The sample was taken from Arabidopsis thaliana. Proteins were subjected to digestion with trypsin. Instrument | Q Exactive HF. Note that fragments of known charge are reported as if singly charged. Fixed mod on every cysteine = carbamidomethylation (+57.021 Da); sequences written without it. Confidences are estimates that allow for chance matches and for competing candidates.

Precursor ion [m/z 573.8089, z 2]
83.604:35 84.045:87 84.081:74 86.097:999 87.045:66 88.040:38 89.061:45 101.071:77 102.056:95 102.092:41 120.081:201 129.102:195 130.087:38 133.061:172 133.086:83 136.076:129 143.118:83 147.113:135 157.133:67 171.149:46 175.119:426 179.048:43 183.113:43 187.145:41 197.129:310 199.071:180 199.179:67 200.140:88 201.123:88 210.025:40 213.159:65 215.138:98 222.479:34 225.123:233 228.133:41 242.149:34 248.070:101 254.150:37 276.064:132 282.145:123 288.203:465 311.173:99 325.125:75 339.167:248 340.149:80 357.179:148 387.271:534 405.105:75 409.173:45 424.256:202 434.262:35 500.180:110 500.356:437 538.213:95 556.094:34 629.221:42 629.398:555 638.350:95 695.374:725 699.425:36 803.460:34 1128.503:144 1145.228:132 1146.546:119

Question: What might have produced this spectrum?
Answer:
* (pyro)-QLGGIGGFSTVK (prob. 0.90)

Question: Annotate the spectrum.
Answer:
| m/z | ion |
|---|---|
| 147.113 | y1 +K |
| 434.262 | y4 +STV |
| 638.350 | y6 +GF |
| 695.374 | y7 +G |
| 225.123 | b2 +(pyro)-QL |
| 282.145 | b3 +G |
| 339.167 | b4 +G |
| 129.102 | y1-18 |
| 130.087 | y1-17 |
| 84.045 | a1 |
| 197.129 | a2 |
| 254.150 | a3 |
| 311.173 | a4 |
| 228.133 | LGG internal |
| 84.081 | imm K-17 |
| 86.097 | imm L/I |
| 101.071 | imm Q |
| 120.081 | imm F |
Likely also present: QLDCEIVIR, charge 2, m/z 573.30; its peaks: y1 175.119, b2 242.149, y2 288.203, b3 357.179, y3 387.271, y4 500.356, y5 629.398